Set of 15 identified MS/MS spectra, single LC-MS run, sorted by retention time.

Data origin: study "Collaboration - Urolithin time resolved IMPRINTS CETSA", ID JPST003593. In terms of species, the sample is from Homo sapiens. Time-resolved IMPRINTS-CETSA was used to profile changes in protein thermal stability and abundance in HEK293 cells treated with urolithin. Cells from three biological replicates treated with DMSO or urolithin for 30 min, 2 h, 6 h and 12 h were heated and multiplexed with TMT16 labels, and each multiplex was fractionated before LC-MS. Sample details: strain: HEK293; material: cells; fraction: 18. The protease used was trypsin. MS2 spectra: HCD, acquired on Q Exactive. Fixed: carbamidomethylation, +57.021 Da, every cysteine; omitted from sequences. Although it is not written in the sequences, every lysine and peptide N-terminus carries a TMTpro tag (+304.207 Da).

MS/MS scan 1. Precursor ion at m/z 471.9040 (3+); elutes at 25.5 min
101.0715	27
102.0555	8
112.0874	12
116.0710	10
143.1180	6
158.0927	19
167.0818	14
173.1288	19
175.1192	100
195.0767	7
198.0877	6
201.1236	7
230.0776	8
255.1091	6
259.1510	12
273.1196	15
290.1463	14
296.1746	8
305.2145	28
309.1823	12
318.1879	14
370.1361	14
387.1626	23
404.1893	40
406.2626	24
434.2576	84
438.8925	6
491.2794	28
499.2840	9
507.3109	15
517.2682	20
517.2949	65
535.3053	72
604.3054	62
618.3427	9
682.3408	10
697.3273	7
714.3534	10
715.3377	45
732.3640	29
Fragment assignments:
Imm-Q	101.07
Imm-E	102.06
Imm-R-NH3	112.09
y1-NH3	158.09
internal-SL-CO	173.13
y1	175.12
internal-SL	201.12
internal-ND	230.08
y2-NH3	273.12
y2	290.15
cleaved tag	305.21
y3-NH3	387.16
y3	404.19
a1	406.26
b1	434.26
a2	507.31
y4	517.27
b2-H2O	517.29
b2	535.31
y5	604.31
b3-CH4SO	618.34
b3	682.34
y6-H2O	714.35
y6-NH3	715.34
y6	732.36
Sequence: ETM[Oxidation]QSLNDR
Match confidence: near certain
Theoretical neutral mass: 1412.6890 Da | Stretches of unproven order: none

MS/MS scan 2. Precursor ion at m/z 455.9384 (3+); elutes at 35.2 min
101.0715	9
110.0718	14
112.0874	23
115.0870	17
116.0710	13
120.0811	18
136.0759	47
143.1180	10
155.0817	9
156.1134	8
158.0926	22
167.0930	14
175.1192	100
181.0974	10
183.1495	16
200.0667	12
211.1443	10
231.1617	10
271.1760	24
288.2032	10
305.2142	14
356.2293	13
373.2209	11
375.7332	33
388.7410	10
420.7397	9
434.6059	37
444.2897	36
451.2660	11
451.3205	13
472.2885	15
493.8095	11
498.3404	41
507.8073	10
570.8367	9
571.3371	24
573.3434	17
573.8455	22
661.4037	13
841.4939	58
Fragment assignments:
Imm-R-NH3	112.09
Imm-Y	136.08
y1-NH3	158.09
y1	175.12
b1 2+	231.16
y2-NH3	271.18
y2	288.20
cleaved tag	305.21
precursor-CH4SO 3+	434.61
y4	498.34
y5	661.40
y7-CH4SO	841.49
Sequence: RPM[Oxidation]YPILR
Match confidence: near certain
Theoretical neutral mass: 1364.7923 Da | Stretches of unproven order: P2-M3, P5-I6

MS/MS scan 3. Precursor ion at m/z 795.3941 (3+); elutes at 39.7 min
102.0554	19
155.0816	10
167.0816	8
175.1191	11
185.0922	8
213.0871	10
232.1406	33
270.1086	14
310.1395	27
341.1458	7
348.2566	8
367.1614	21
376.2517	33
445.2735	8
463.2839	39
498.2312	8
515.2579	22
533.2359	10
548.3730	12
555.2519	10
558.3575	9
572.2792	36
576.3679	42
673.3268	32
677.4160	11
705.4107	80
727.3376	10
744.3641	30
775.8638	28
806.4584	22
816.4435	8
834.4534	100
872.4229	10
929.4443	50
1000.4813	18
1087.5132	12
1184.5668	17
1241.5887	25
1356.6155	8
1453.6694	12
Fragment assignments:
Imm-E	102.06
internal-GP	155.08
internal-PS-H2O	167.08
y1	175.12
internal-PS	185.09
internal-PD	213.09
y2	232.14
internal-PDG	270.11
internal-PPD	310.14
internal-GPGE	341.15
a1	348.26
internal-PPDG	367.16
b1	376.25
b2-H2O	445.27
b2	463.28
y5-NH3	498.23
y5	515.26
a3	548.37
y6-NH3	555.25
b3-H2O	558.36
y6	572.28
b3	576.37
y7	673.33
a4	677.42
b4	705.41
y16 2+	727.34
y8	744.36
y17 2+	775.86
a5	806.46
b5-H2O	816.44
b5	834.45
y9	872.42
y10	929.44
y11	1000.48
y12	1087.51
y13	1184.57
y14	1241.59
y15	1356.62
y16	1453.67
Sequence: ASLEEPPDGPSAGQATGPGEGR
Match confidence: near certain
Theoretical neutral mass: 2383.1576 Da | Stretches of unproven order: P18-E20

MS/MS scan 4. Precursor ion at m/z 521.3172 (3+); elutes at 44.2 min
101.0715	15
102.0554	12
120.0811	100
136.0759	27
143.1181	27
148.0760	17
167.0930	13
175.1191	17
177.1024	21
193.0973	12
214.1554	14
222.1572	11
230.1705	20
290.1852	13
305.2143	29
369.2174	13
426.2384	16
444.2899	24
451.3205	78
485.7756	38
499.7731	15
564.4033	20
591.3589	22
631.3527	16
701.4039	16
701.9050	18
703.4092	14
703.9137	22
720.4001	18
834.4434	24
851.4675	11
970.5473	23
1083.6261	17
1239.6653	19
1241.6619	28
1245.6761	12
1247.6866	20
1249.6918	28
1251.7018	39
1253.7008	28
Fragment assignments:
Imm-E	102.06
Imm-F	120.08
cleaved tag	305.21
b3 2+	369.22
b4 2+	426.24
y1	451.32
b5 2+	499.77
y2	564.40
b2-NH3	591.36
b3-NH3	720.40
b4-NH3	834.44
b4	851.47
y6-H2O	1083.63
Sequence: RFENFIK
Match confidence: near certain
Theoretical neutral mass: 1560.9273 Da | Stretches of unproven order: R1-E3

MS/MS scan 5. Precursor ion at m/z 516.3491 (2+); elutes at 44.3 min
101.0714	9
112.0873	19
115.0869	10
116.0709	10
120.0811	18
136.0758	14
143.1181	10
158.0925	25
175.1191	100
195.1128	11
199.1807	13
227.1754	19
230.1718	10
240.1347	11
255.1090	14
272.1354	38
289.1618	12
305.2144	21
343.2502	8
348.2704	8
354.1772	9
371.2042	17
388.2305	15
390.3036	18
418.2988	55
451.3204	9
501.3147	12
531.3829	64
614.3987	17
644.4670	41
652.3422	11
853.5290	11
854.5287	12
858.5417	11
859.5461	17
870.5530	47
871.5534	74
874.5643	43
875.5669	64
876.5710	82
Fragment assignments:
Imm-R-NH3	112.09
y1-NH3	158.09
y1	175.12
internal-LL-CO	199.18
internal-LL	227.18
y3-NH3	272.14
y3	289.16
cleaved tag	305.21
y4-NH3	371.20
y4	388.23
a1	390.30
b1	418.30
y5	501.31
b2	531.38
y6	614.40
b3	644.47
Sequence: ILLVGGR
Match confidence: near certain
Theoretical neutral mass: 1030.6824 Da | Stretches of unproven order: none

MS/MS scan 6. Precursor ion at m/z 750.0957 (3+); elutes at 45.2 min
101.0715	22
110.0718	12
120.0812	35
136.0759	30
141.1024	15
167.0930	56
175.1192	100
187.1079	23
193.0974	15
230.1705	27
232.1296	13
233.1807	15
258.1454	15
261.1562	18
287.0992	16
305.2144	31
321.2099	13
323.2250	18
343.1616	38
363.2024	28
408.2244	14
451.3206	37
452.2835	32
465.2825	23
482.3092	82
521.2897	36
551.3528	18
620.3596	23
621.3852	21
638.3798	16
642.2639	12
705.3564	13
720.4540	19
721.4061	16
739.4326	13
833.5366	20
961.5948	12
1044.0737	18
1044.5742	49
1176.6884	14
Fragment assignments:
Imm-Q	101.07
Imm-F	120.08
y1	175.12
internal-VS	187.11
cleaved tag	305.21
b1	452.28
y4-NH3	465.28
y4	482.31
b2	551.35
y5-NH3	621.39
b3	638.38
y6-NH3	720.45
b4	739.43
y7-NH3	833.54
y8-NH3	961.59
y10-NH3	1176.69
Sequence: FVSTTSQNTQLVRPPIR
Match confidence: very likely
Theoretical neutral mass: 2247.2660 Da | Stretches of unproven order: T5-R13, P14-I16

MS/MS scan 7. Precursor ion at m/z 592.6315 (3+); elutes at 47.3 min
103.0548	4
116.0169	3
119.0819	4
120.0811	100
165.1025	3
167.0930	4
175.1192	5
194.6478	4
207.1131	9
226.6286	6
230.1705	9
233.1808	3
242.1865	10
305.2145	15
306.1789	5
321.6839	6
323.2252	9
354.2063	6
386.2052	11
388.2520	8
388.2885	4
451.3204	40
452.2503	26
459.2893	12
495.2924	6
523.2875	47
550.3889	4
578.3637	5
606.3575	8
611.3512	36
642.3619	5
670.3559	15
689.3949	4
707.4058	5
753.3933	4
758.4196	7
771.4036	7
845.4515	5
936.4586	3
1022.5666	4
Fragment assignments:
Imm-F	120.08
cleaved tag	305.21
y2 2+	306.18
y1	451.32
b1	452.25
b2-CH4SO	459.29
a2	495.29
b2	523.29
b3-CH4SO	606.36
y2	611.35
a3	642.36
b3	670.36
b4-CH4SO	707.41
b4-H2O	753.39
y3	758.42
b4	771.40
y4	845.45
Sequence: M[Oxidation]AFTCSFCK
Match confidence: near certain
Theoretical neutral mass: 1774.8702 Da | Stretches of unproven order: none

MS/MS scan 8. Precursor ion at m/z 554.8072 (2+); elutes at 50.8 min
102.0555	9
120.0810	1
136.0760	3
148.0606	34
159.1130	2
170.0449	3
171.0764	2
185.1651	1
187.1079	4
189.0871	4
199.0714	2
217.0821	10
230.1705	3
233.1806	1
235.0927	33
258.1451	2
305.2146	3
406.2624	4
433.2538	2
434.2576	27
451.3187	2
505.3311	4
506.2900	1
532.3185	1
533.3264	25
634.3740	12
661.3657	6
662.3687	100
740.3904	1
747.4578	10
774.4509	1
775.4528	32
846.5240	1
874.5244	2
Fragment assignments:
Imm-E	102.06
y1	148.06
internal-VS-CO	159.11
internal-VS	187.11
y2-H2O	217.08
y2	235.09
cleaved tag	305.21
a1	406.26
b1	434.26
a2	505.33
b2	533.33
a3	634.37
b3	662.37
a4	747.46
b4	775.45
a5	846.52
b5	874.52
Sequence: EVELVSE
Match confidence: near certain
Theoretical neutral mass: 1107.5984 Da | Stretches of unproven order: none

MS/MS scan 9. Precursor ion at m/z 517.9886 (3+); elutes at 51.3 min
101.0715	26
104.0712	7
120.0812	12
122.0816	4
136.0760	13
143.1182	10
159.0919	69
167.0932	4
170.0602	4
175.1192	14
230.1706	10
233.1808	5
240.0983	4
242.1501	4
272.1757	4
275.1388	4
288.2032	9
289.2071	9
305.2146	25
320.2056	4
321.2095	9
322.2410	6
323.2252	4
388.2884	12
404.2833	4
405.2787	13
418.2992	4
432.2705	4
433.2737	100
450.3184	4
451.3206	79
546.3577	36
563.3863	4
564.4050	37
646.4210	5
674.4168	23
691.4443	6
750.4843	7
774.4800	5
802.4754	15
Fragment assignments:
Imm-Q	101.07
Imm-W	159.09
internal-IQ	242.15
cleaved tag	305.21
a1	405.28
b1	433.27
y1	451.32
b2	546.36
y2	564.41
a3	646.42
b3	674.42
y3	750.48
a4	774.48
b4	802.48
Sequence: QIQQWIK
Match confidence: near certain
Theoretical neutral mass: 1550.9430 Da | Stretches of unproven order: none

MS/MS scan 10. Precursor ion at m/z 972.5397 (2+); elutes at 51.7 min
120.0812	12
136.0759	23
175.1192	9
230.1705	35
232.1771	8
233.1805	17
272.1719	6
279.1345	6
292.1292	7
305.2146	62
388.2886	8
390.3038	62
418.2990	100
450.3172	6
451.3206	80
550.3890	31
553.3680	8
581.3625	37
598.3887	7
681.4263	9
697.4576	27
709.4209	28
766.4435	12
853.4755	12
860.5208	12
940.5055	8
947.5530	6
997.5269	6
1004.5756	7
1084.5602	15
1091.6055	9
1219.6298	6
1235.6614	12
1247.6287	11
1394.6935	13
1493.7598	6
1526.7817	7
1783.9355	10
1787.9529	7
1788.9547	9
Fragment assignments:
Imm-F	120.08
Imm-Y	136.08
internal-YQ	292.13
cleaved tag	305.21
a1	390.30
b1	418.30
y1	451.32
y2	550.39
a2	553.37
b2	581.36
a3	681.43
y3	697.46
b3	709.42
b4	766.44
b5	853.48
y4	860.52
b6	940.51
y5	947.55
b7	997.53
y6	1004.58
b8	1084.56
y7	1091.61
a9	1219.63
y9	1235.66
b9	1247.63
b10	1394.69
b11	1493.76
y11	1526.78
Sequence: IYQGSSGSYFVK
Match confidence: near certain
Theoretical neutral mass: 1943.0650 Da | Stretches of unproven order: none

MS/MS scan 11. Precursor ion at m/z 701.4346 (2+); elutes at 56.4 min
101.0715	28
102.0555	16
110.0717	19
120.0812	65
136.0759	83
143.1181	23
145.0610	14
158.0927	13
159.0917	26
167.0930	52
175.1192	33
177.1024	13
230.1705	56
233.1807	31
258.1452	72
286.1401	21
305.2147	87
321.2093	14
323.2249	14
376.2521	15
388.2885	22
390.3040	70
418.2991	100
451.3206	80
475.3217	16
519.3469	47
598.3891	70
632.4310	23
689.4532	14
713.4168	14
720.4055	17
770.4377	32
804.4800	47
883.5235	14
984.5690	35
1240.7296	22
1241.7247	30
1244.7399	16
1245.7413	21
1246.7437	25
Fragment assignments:
Imm-F	120.08
internal-LGD	286.14
cleaved tag	305.21
a1	390.30
b1	418.30
y1	451.32
b2	519.35
y2	598.39
b3	632.43
b4	689.45
y3	713.42
y4	770.44
b5	804.48
y5	883.52
y6	984.57
Sequence: ITLGDFK
Match confidence: near certain
Theoretical neutral mass: 1400.8524 Da | Stretches of unproven order: none

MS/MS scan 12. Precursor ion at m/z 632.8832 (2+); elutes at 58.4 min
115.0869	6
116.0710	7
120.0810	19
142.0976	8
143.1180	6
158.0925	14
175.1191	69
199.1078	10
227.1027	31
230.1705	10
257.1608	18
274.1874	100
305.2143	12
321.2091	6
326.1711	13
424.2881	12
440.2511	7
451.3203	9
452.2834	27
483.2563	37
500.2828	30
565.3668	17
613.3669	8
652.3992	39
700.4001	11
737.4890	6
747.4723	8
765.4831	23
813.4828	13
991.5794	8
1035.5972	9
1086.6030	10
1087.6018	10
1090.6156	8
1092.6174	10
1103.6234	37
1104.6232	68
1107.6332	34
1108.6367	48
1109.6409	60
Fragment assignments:
Imm-F	120.08
y1-NH3	158.09
y1	175.12
internal-PE-CO	199.11
internal-PE	227.10
y2-NH3	257.16
y2	274.19
cleaved tag	305.21
internal-PEV	326.17
a1	424.29
b1	452.28
y4-NH3	483.26
y4	500.28
b2	565.37
y5	613.37
b3	652.40
y6	700.40
a4	737.49
b4-H2O	747.47
b4	765.48
y7	813.48
b6	991.58
Sequence: FLSLPEVR
Match confidence: near certain
Theoretical neutral mass: 1263.7512 Da | Stretches of unproven order: P5-E6

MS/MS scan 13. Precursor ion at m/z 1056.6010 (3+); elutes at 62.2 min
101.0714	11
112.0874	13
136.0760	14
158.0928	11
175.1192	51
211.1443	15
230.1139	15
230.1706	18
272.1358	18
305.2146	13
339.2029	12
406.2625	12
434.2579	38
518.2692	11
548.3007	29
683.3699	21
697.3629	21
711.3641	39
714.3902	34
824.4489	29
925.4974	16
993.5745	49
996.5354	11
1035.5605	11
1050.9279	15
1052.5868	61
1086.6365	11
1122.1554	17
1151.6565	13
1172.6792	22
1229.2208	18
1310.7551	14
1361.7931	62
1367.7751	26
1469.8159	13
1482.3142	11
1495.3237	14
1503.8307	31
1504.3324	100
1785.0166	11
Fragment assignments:
Imm-Q	101.07
Imm-R-NH3	112.09
Imm-Y	136.08
y1-NH3	158.09
y1	175.12
internal-PL	211.14
internal-TQ	230.11
y2-NH3	272.14
cleaved tag	305.21
internal-PLQ	339.20
a1	406.26
b1	434.26
y4	518.27
b2	548.30
a3	683.37
y6-NH3	697.36
b3	711.36
y6	714.39
b4	824.45
b5	925.50
b6	996.54
precursor-NH3 3+	1050.93
y9	1052.59
y20 2+	1086.64
y21 2+	1122.16
y10	1151.66
y22 2+	1172.68
y23 2+	1229.22
y24 2+	1310.76
y12	1361.79
y25 2+	1367.78
y16-NH3	1785.02
Sequence: ENYLTAGLTVGQVRPLVPLQPVTQNR
Match confidence: very likely
Theoretical neutral mass: 3166.7787 Da | Stretches of unproven order: G7-R14, P15-L16, P18-Q20, P21-V22, T23-N25

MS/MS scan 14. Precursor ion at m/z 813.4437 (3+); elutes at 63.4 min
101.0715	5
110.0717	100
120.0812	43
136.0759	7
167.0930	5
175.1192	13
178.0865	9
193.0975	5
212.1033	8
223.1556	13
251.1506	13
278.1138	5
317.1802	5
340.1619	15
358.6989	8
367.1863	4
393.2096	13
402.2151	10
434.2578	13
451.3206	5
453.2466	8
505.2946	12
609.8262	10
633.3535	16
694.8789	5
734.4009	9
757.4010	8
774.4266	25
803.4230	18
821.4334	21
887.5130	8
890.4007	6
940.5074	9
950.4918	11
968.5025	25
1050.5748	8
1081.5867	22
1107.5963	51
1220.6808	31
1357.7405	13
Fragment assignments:
Imm-Q	101.07
Imm-H	110.07
Imm-F	120.08
Imm-Y	136.08
y1	175.12
internal-PN	212.10
internal-LH-CO	223.16
internal-LH	251.15
internal-PNQ	340.16
b1	434.26
internal-LPNQ	453.25
b2	505.29
b8 2+	609.83
b3	633.35
b10 2+	694.88
b4	734.40
y6-NH3	757.40
y6	774.43
b5-H2O	803.42
b5	821.43
y7	887.51
a6	940.51
b6-H2O	950.49
b6	968.50
y8	1050.57
b7	1081.59
y9	1107.60
y10	1220.68
y11	1357.74
Sequence: EAQTSFLHLGYLPNQLFR
Match confidence: near certain
Theoretical neutral mass: 2437.3079 Da | Stretches of unproven order: P13-F17

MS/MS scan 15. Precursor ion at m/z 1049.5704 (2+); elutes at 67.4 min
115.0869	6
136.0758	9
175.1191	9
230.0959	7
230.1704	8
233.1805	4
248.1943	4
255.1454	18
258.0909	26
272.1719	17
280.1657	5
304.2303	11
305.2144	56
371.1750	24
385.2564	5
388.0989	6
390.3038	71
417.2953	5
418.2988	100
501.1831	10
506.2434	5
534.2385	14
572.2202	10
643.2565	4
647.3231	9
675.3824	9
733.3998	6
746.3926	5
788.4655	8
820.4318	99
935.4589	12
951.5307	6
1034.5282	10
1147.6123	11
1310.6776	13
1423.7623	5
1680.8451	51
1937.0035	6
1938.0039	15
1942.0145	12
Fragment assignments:
Imm-Y	136.08
y1	175.12
internal-PC-CO	230.10
y2-NH3	255.15
internal-PC	258.09
y2	272.17
cleaved tag	305.21
internal-PCI	371.18
y3	385.26
a1	390.30
b1	418.30
internal-PCIY	534.24
y12-NH3 2+	647.32
b3	675.38
y7	733.40
internal-PCIYLV	746.39
b4	788.47
y8	820.43
y9	935.46
b5	951.53
y10	1034.53
y11	1147.61
y12	1310.68
y13	1423.76
y15	1680.85
Sequence: LPCIYLVDSGGAYLPR
Match confidence: near certain
Theoretical neutral mass: 2097.1253 Da | Stretches of unproven order: P2-C3, G10-Y13